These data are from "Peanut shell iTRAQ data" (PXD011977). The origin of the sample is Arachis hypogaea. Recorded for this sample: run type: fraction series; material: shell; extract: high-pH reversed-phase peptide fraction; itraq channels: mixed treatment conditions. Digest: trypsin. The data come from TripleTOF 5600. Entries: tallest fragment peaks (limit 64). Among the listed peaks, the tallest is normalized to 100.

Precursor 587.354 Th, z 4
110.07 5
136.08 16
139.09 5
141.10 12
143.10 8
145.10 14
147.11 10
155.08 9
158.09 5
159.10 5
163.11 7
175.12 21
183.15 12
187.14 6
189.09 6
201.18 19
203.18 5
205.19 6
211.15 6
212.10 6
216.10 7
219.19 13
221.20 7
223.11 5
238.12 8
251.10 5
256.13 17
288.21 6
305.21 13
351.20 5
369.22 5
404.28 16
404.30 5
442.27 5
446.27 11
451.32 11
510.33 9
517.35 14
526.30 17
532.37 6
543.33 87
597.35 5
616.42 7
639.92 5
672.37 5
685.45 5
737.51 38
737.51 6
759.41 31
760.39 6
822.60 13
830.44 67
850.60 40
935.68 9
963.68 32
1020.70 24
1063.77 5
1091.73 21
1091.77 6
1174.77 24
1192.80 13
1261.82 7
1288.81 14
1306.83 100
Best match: [iTRAQ8plex]-K[iTRAQ8plex]LIGATNPLASEPGTIR
Assignment confidence: 99%
Mods: an iTRAQ 8-plex tag on the N-terminus and an iTRAQ 8-plex tag on K1
Elemental formula: C90[13C]14H180N28[15N]2O30
Intensity explained: 66%
Backbone bonds with an ion: 14 of 16
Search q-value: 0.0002
Ions assigned:
110.07 5 none
136.08 16 none
139.09 5 none
141.10 12 none
143.10 8 none
145.10 14 none
147.11 10 none
155.08 9 internal PG
158.09 5 y1-NH3
159.10 5 none
163.11 7 none
175.12 21 y1
183.15 12 internal PL-CO
187.14 6 none
189.09 6 none
201.18 19 none
203.18 5 none
205.19 6 none
211.15 6 internal PL
212.10 6 internal NP
216.10 7 internal TN
219.19 13 none
221.20 7 none
223.11 5 none
238.12 8 internal PGT-H2O
251.10 5 none
256.13 17 internal PGT
288.21 6 y2
305.21 13 whole tag
351.20 5 none
369.22 5 none
404.28 16 none
404.30 5 none
442.27 5 none
446.27 11 y4
451.32 11 none
510.33 9 none
517.35 14 none
526.30 17 y5-NH3
532.37 6 none
543.33 87 y5
597.35 5 none
616.42 7 none
639.92 5 none
672.37 5 y6
685.45 5 none
737.51 38 none
737.51 6 b1
759.41 31 y7
760.39 6 none
822.60 13 a2
830.44 67 y8
850.60 40 b2
935.68 9 a3
963.68 32 b3
1020.70 24 b4
1063.77 5 none
1091.73 21 b5
1091.77 6 none
1174.77 24 b6-H2O
1192.80 13 b6
1261.82 7 none
1288.81 14 b7-H2O
1306.83 100 b7